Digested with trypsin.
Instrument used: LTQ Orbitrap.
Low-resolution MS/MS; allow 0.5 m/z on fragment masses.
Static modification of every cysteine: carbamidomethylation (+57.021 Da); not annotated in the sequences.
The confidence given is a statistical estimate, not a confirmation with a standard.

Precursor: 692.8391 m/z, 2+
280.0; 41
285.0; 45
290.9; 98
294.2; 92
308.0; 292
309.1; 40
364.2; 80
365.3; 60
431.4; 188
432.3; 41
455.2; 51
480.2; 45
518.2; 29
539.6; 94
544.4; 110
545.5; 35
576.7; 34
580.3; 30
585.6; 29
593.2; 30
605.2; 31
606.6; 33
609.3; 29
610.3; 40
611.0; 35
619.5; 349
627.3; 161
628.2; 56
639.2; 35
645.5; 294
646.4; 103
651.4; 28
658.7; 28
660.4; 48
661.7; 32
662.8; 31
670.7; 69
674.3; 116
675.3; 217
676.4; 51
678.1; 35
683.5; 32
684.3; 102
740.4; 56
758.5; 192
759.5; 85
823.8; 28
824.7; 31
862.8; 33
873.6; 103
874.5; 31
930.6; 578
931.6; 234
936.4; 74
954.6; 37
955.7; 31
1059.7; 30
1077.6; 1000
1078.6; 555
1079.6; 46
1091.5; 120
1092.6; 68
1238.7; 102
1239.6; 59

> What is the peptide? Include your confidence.
FCFGDITIHFK
ID confidence: confident, 99%
Next best: -

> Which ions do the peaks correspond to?
294.2: y_2 +FK
431.4: y_3 +H
544.4: y_4 +I
645.5: y_5 +T
758.5: y_6 +I
873.6: y_7 +D
930.6: y_8 +G
1077.6: y_9 +F
539.6: y_9++
619.5: y_10++ +C
308.0: b_2 +FC
455.2: b_3 +F
627.3: b_5 +GD
954.6: b_8 +ITI
1091.5: b_9 +H
1238.7: b_10 +F
609.3: b_5-H2O
936.4: b_8-H2O
432.3: y_3 isotope
545.5: y_4 isotope
628.2: b_5 isotope
646.4: y_5 isotope
759.5: y_6 isotope
874.5: y_7 isotope
931.6: y_8 isotope
1078.6: y_9 isotope
1092.6: b_9 isotope
1239.6: b_10 isotope